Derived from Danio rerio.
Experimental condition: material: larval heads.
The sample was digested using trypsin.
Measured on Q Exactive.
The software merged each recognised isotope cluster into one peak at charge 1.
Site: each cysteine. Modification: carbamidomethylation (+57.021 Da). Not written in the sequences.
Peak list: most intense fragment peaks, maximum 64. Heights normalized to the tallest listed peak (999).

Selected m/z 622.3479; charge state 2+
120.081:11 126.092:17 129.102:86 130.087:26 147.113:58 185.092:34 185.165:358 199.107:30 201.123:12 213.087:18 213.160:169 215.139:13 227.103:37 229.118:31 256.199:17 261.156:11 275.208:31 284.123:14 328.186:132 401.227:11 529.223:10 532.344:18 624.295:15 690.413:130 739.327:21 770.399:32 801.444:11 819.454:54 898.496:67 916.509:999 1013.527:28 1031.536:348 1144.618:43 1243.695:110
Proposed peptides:
1) VLDPEGTGSIKK	high
Elemental formula: C54H94N14O19 | Share of listed intensity explained: 95% | Bond coverage: 8 of 11 | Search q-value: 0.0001 | Species: Danio rerio | Order not fixed by the main ion series: G6-T7, G8-I10
Assigned peaks:
120.081 11 ?
126.092 17 ?
129.102 86 y1-H2O
130.087 26 y1-NH3
147.113 58 y1
185.092 34 DP-CO internal
185.165 358 a2
199.107 30 PE-CO internal
201.123 12 SI internal
213.087 18 DP internal
213.160 169 b2
215.139 13 ?
227.103 37 PE internal
229.118 31 LD internal
256.199 17 ?
261.156 11 ?
275.208 31 y2
284.123 14 PEG internal
328.186 132 b3
401.227 11 y8-H2O^2
529.223 10 PEGTGS internal
532.344 18 y5
624.295 15 ?
690.413 130 y7
739.327 21 ?
770.399 32 ?
801.444 11 y8-H2O
819.454 54 y8
898.496 67 y9-H2O
916.509 999 y9
1013.527 28 y10-H2O
1031.536 348 y10
1144.618 43 y11
1243.695 110 p